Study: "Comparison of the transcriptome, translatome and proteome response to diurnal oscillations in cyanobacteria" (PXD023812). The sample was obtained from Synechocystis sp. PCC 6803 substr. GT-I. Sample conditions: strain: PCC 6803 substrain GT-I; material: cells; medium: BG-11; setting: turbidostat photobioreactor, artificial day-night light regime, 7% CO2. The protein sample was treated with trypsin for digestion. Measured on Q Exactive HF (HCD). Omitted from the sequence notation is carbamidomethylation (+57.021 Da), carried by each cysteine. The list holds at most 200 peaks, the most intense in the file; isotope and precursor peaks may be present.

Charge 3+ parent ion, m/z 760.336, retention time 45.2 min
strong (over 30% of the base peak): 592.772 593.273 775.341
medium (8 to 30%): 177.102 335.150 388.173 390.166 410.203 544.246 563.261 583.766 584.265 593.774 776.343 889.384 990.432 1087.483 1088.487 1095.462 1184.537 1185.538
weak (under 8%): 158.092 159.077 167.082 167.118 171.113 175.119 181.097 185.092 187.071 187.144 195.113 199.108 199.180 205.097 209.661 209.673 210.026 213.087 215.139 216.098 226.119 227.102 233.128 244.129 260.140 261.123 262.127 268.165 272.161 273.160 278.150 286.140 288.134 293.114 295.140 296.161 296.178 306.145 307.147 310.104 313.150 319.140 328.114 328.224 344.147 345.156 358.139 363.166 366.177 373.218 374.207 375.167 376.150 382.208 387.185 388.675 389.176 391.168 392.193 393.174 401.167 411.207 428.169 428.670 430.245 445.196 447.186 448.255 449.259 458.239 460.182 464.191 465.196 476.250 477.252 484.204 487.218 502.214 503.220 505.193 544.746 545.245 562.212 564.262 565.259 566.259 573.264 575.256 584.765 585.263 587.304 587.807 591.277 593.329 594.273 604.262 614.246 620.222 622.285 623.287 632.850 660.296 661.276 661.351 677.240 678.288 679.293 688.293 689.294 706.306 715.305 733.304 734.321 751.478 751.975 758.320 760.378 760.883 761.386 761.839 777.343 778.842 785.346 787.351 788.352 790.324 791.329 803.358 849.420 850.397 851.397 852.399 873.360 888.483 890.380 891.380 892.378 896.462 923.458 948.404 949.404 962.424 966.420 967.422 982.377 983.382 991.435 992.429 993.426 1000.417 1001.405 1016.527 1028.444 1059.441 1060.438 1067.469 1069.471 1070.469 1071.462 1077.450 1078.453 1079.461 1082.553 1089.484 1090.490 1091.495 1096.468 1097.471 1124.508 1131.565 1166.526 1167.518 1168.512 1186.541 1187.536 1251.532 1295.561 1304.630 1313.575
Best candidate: GFTGIDDPYEPPTNPDVECR
Chance of being right: 0.99
Molecular formula: C98H143N25O36S
Bonds covered: 18 of 19
Protein: Probable adenylyl-sulfate kinase (cysC, P72940)
Protein positions: 133-152
Species: Synechocystis sp.
Measured neutral mass: 2277.986 Da
Peak annotations: y(10) 2+ = 592.772 | y(10) 2+ isotope = 593.273 | y(6) = 775.341 | y(10) = 1184.537 | y(10) 2+ 2nd isotope = 593.774 | y(9) = 1087.483 | y(6) isotope = 776.343 | y(10) isotope = 1185.538 | y(4) = 563.261 | y(10)-H2O 2+ = 583.766 | y(6) 2+ = 388.173 | b(10) = 1095.462 | PYE internal = 390.166 | y(2) = 335.150 | a(2) = 177.102 | PPTN internal = 410.203 | y(7) = 889.384 | y(9) isotope = 1088.487 | y(10)-H2O 2+ isotope = 584.265 | y(9) 2+ = 544.246 | y(8) = 990.432 | y(5) = 678.288 | PY-CO internal = 233.128 | PY internal = 261.123 | b(4)-H2O = 345.156 | b(10)-H2O = 1077.450 | y(10) 2nd isotope = 1186.541 | b(7)-H2O = 688.293 | b(10) isotope = 1096.468 | b(2) = 205.097 | y(10)-H2O = 1166.526 | a(5) = 448.255 | y(7) isotope = 890.380 | a(3) = 278.150 | y(6) 2nd isotope = 777.343 | y(7) 2nd isotope = 891.380 | PPT internal = 296.161 | b(10)-H2O isotope = 1078.453 | y(9) 2nd isotope = 1089.484 | y(3) = 464.191 | b(3) = 306.145 | y(10) 2+ 3rd isotope = 594.273 | y(1) = 175.119 | b(5) = 476.250 | PT-H2O internal = 181.097 | y(4) isotope = 564.262 | PPTNPD internal = 622.285 | y(9) 2+ isotope = 544.746 | b(4) = 363.166 | b(9) = 966.420 | GI internal = 171.113 | y(8) isotope = 991.435 | PTN internal = 313.150 | b(7) = 706.306 | TGID internal = 387.185 | y(6) 2+ isotope = 388.675 | y(11) = 1313.575 | b(10) 2nd isotope = 1097.471 | y(9)-H2O = 1069.471 | y(10)-H2O 2+ 2nd isotope = 584.765 | DP internal = 213.087 | y(5) isotope = 679.293 | DDP internal = 328.114 | PYE internal isotope = 391.168 | y(7) 3rd isotope = 892.378 | PTN-H2O internal = 295.140 | DPYE internal = 505.193 | b(8) = 803.358 | b(9)-H2O = 948.404 | PT internal = 199.108 | y(9) 3rd isotope = 1090.490 | DPY internal = 376.150 | GIDD internal = 401.167 | y(13)-NH3 2+ = 778.842 | PPTN internal isotope = 411.207 | y(7) 2+ = 445.196 | a(5) isotope = 449.259 | b(7)-H2O isotope = 689.294 | b(5)-H2O = 458.239 | TN internal = 216.098 | y(9)-H2O isotope = 1070.469 | b(9) isotope = 967.422 | PYEP internal = 487.218 | b(6) = 591.277 | YE internal = 293.114 | PP internal = 195.113 | TGI internal = 272.161 | b(8)-H2O = 785.346 | b(3)-H2O = 288.134 | b(10)-H2O 2nd isotope = 1079.461 | a(10) = 1067.469 | b(9)-H2O isotope = 949.404 | DP-CO internal = 185.092 | y(13) 2+ = 787.351 | PPTNPD internal isotope = 623.287 | y(6) 2+ 2nd isotope = 389.176 | TG internal = 159.077 | y(6)-NH3 = 758.320 | b(5) isotope = 477.252 | y(10)-H2O 2+ 3rd isotope = 585.263 | EP internal = 227.102 | y(10) 3rd isotope = 1187.536 | GID internal = 286.140 | y(9) 2+ 2nd isotope = 545.245 | b(3) isotope = 307.147 | IDD internal = 344.147 | y(3) isotope = 465.196 | y(1)-NH3 = 158.092 | b(6)-H2O = 573.264 | y(11)-H2O = 1295.561 | PY internal isotope = 262.127 | PP-CO internal = 167.118